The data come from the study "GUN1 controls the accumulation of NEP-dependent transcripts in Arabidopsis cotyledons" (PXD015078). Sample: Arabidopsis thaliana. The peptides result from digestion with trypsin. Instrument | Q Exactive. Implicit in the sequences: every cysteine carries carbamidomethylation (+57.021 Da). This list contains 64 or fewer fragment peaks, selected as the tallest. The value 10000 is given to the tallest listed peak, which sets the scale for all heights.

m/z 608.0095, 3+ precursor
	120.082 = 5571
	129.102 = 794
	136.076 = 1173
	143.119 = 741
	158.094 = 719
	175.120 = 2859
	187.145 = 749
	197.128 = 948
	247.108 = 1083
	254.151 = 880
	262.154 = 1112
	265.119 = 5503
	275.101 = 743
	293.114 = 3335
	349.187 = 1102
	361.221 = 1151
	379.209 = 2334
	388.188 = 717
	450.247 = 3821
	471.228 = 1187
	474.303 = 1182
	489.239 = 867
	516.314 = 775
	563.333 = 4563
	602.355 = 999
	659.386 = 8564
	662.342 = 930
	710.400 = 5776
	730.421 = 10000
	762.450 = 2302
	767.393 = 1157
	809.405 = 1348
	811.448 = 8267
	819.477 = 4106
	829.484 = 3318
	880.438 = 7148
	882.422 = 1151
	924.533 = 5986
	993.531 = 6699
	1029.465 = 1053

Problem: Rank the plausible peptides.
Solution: KPCYLFALVAGQLVSR
Confidence: confident
Also possible: none

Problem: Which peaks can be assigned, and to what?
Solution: 120.082 = imm F; 136.076 = imm Y; 158.094 = y1-NH3; 175.120 = y1; 262.154 = y2; 361.221 = y3; 474.303 = y4; 602.355 = y5; 659.386 = y6; 662.342 = b5; 710.400 = y13-NH3^2+; 730.421 = y7; 809.405 = b6; 829.484 = y8; 880.438 = b7; 993.531 = b8